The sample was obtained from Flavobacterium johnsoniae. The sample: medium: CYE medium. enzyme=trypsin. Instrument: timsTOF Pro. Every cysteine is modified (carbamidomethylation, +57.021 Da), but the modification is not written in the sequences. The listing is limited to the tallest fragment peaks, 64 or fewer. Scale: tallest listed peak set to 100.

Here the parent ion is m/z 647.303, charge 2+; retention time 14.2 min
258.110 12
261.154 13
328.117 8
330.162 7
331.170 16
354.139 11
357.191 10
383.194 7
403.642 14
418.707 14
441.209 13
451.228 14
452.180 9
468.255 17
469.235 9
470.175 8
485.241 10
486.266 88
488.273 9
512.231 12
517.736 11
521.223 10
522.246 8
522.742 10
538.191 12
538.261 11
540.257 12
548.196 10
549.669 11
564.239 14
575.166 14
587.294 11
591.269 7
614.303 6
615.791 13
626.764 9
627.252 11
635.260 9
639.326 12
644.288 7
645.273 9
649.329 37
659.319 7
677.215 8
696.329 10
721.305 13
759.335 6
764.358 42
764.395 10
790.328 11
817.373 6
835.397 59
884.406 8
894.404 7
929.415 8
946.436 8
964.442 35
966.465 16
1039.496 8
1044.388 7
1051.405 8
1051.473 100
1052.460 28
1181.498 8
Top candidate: LESEADYPQNK [99%]
Theoretical neutral mass: 1292.5885 Da | Intensity explained: 48% | Bond coverage: 7 of 10 | Protein: Tetratricopeptide repeat-containing protein (SAMN05444388_10615, A0A1M5PRA7) | Observed mass: 1292.591 Da
Peak assignments: 261.154 y2, 330.162 b3, 468.255 y4-H2O, 469.235 y4-NH3, 486.266 y4, 512.231 b5-H2O, 627.252 b6-H2O, 645.273 b6, 649.329 y5, 764.358 y6, 790.328 b7-H2O, 817.373 y7-H2O, 835.397 y7, 946.436 y8-H2O, 964.442 y8, 1051.473 y9